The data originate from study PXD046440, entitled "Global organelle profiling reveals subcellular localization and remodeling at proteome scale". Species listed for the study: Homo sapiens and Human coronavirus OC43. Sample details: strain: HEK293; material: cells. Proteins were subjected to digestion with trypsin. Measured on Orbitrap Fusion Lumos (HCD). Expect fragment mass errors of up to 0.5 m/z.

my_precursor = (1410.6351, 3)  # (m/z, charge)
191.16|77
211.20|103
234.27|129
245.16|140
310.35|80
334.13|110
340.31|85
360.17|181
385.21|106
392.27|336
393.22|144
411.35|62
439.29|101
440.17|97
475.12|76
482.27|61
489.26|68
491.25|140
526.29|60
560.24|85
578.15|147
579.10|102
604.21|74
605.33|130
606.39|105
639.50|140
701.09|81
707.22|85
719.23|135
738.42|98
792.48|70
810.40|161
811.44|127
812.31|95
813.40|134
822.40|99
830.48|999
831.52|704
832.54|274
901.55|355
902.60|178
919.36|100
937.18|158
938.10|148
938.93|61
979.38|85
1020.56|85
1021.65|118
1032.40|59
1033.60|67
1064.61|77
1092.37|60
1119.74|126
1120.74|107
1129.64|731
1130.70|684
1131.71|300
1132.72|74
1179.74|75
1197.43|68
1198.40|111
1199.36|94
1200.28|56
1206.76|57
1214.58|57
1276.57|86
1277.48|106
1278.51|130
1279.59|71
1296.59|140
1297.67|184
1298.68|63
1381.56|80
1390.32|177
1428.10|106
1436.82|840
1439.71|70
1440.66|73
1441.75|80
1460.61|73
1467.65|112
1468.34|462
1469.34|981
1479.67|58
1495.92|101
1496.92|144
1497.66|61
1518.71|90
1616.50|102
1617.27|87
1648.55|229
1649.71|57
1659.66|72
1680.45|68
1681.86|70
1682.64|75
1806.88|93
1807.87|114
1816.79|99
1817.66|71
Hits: {"AFDEDEDDPYVPMRPGVATPLVSSSDYM[Oxidation]PMAPQNVSASK": 0.98}
Modifications: oxidation on M28
Molecular formula: C182H277N45O65S3
Cleavages seen: 15 of 38
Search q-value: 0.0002
From protein: Insulin receptor substrate 4 (IRS4, O14654)
Protein positions: 691-729
Organism: Homo sapiens
Identified fragments: 191.16 is a2, 234.27 is y2, 334.13 is b3, 392.27 is y4, 491.25 is y5, 560.24 is b5-H2O, 578.15 is b5, 605.33 is y6, 707.22 is b6, 822.40 is b7, 830.48 is y8, 901.55 is y9, 902.60 is y9 iso1, 919.36 is b8-H2O, 1129.64 is y11, 1197.43 is b10, 1276.57 is y12, 1278.51 is b11-H2O, 1279.59 is b11-H2O iso1, 1296.59 is b11, 1439.71 is y13, 1440.66 is y13 iso1, 1467.65 is y28 2+, 1816.79 is b16-H2O, 1817.66 is b16-H2O iso1